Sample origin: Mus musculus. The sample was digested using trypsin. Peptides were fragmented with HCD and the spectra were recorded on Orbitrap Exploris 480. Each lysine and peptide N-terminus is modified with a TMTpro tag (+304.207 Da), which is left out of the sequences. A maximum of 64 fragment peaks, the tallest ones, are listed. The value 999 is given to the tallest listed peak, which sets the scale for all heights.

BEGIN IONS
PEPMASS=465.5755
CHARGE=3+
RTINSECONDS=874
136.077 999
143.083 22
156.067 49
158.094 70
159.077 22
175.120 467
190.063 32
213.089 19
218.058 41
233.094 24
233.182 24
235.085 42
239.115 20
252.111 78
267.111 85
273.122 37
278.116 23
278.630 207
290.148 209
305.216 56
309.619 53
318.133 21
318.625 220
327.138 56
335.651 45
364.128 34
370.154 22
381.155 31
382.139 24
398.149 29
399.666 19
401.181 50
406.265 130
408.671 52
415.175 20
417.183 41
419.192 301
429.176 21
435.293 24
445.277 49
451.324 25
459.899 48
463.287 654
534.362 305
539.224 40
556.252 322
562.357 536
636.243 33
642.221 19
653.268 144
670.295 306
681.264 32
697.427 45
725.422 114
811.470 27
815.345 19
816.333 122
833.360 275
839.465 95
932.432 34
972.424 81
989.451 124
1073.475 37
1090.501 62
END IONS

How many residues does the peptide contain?
Residues: 9.

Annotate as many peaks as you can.
ion	m/z
Y immonium	136.08
y1-NH3	158.09
y1	175.12
internal HE-CO	239.12
internal NH	252.11
internal HE	267.11
y2-NH3	273.12
internal YN	278.12
y4++	278.63
y2	290.15
whole tag	305.22
y5-NH3++	327.14
y5++	335.65
internal HED-H2O	364.13
internal NHE	381.16
internal HED	382.14
y3-H2O	401.18
b1	406.27
y6-NH3++	408.67
internal YNH	415.18
y6++	417.18
y3	419.19
a2	435.29
b2-H2O	445.28
precursor-NH3+++	459.90
b2	463.29
a3	534.36
y4-NH3	539.22
y4	556.25
b3	562.36
y5-NH3	653.27
y5	670.30
a4	697.43
b4	725.42
a5	811.47
y6-H2O	815.35
y6-NH3	816.33
y6	833.36
b5	839.47
y7	932.43
y8-NH3	972.42
y8	989.45

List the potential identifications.
TGVYNHEDR
How sure: 99%
Close rivals: n/a

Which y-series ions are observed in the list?
y1, y2, y3, y4, y5, y6, y7 and y8.

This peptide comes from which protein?
Centrosomal protein of 120 kDa (Cep120, Q7TSG1), residues 961 to 969.

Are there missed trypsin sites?
The peptide contains none.

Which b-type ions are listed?
b1, b2, b3, b4 and b5.